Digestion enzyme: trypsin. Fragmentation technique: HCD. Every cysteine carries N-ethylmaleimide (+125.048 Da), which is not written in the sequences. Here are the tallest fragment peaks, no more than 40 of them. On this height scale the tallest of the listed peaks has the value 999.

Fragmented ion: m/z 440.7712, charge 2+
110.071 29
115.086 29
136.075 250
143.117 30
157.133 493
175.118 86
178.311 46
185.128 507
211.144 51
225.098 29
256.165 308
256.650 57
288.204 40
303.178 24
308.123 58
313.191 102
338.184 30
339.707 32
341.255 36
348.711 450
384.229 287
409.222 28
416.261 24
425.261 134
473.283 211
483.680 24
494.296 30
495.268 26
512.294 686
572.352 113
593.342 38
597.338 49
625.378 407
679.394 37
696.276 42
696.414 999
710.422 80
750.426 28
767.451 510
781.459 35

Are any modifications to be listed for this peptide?
No, none to report.

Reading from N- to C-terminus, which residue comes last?
R (arginine).

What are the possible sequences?
LAALSHLR (confidence 0.99)

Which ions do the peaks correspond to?
Imm-H = 110.07 | a2 = 157.13 | y1 = 175.12 | b2 = 185.13 | int(SH) = 225.10 | b3 = 256.17 | y4++ = 256.65 | y2 = 288.20 | y5++ = 313.19 | int(LSH) = 338.18 | y6-H2O++ = 339.71 | y6++ = 348.71 | y7++ = 384.23 | int(ALSH) = 409.22 | y3 = 425.26 | y4-NH3 = 495.27 | y4 = 512.29 | b6 = 593.34 | y5 = 625.38 | y6-NH3 = 679.39 | y6 = 696.41 | y7-NH3 = 750.43 | y7 = 767.45
Apparently also in the isolation window: SGYVGLAGR (2+, m/z 440.24): y3 = 303.18 | b3 = 308.12 | y4 = 416.26 | y5 = 473.28 | y6 = 572.35